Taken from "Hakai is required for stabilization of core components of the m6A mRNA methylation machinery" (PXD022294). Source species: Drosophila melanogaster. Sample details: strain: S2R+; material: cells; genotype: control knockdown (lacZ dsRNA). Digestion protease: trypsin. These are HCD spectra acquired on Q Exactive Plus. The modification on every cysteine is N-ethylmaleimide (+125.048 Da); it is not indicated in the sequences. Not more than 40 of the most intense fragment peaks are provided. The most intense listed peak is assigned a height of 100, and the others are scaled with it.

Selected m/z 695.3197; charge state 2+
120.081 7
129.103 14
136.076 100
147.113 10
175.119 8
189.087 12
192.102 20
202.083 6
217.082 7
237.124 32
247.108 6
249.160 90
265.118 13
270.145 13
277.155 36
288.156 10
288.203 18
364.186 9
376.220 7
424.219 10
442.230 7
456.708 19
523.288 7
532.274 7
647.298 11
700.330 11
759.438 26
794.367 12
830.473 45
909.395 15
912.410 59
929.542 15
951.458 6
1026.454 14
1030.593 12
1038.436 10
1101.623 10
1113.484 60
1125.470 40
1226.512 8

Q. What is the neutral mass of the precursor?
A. The m/z less the proton mass (1.00728), all multiplied by 2, is 1388.625 Da.

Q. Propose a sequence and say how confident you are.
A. YLSNPDYNFEK - high, 99%

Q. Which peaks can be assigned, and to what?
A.
| m/z | ion |
|---|---|
| 147.113 | y1 |
| 700.330 | y5 |
| 912.410 | y7 |
| 456.708 | y7^2 |
| 1026.454 | y8 |
| 1113.484 | y9 |
| 277.155 | b2 |
| 364.186 | b3 |
| 129.103 | y1-H2O |
| 249.160 | a2 |
| 202.083 | int SN |
| 120.081 | Imm-F |
| 136.076 | Imm-Y |
Probable co-eluting peptide: YTSEDFDEDLR, charge 2, m/z 695.29; its peaks: y1 175.119, b2 265.118, y2 288.203, y4 532.274, y5 647.298, y6 794.367, y7 909.395, y8 1038.436, y9 1125.470, y10 1226.512